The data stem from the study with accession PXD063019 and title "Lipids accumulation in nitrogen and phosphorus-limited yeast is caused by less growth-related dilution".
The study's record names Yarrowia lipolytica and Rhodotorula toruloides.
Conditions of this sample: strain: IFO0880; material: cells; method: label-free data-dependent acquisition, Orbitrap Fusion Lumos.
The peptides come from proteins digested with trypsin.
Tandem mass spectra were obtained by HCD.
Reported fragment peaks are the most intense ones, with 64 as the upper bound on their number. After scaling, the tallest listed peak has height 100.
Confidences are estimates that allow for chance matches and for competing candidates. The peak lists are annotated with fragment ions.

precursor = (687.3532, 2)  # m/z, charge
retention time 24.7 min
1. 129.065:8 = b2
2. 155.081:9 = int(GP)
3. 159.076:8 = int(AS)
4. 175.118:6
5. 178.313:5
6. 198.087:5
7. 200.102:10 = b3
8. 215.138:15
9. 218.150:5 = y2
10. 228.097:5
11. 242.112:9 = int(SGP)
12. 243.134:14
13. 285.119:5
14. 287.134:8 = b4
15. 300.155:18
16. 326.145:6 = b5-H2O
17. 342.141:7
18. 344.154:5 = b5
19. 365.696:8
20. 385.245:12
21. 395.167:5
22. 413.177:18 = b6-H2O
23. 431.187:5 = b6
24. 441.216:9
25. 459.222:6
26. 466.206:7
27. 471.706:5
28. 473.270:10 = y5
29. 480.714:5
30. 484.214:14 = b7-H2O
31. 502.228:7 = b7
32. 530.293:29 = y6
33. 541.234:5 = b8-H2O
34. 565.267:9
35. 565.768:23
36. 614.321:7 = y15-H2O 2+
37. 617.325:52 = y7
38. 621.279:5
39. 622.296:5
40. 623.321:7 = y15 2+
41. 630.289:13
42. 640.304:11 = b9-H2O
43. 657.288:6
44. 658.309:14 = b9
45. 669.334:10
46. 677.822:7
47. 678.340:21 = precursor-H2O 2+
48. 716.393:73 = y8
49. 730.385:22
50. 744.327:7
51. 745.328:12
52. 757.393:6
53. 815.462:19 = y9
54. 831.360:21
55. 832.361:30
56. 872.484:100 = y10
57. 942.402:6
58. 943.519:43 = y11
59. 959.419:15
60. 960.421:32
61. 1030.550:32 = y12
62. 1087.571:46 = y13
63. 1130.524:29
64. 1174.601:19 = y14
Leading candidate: GAASGSAGVVSGPSAAK
Confidence: very high
Monoisotopic mass: 1372.6947 Da | Precursor mass error: -2.0 ppm | Bond coverage: 12 of 16 | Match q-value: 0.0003 | Order not fixed by the main ion series: G1-A2, P13-A15, A16-K17